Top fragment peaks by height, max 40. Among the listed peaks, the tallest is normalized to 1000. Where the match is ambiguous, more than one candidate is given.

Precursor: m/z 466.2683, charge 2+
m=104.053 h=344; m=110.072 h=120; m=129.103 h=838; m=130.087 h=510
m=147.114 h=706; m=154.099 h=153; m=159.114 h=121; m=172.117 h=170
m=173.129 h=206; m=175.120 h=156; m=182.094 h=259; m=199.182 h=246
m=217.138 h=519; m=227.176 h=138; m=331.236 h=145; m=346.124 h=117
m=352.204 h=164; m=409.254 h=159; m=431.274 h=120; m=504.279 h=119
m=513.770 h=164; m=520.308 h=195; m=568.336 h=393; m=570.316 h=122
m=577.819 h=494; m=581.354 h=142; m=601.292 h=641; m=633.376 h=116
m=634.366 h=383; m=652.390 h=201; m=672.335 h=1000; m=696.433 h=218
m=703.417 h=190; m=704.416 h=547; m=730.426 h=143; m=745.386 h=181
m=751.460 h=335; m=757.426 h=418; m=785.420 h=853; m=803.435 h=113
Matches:
* SLREDALK - 90%
Mods: none
Mass error: +9.2 ppm
Share of listed intensity explained: 44%
Backbone bonds with an ion: 3 of 7
Protein: Malate dehydrogenase (Oxaloacetate-decarboxylating) (DEACI_2825, A0A8S0XCG2)
Protein's organism: Acididesulfobacillus acetoxydans
Neutral mass: 930.522 Da
Fragment matches: y1 (147.11) | y3 (331.24) | b5 (601.29) | b6 (672.34) | b7 (785.42) | y1-H2O (129.10) | y1-NH3 (130.09) | a2 (173.13) | a7 (757.43)

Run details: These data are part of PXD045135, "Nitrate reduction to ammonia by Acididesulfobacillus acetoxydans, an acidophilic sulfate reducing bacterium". This one is from Acididesulfobacillus acetoxydans. The peptides come from proteins digested with trypsin. Run on Orbitrap Exploris 480, fragmented with HCD.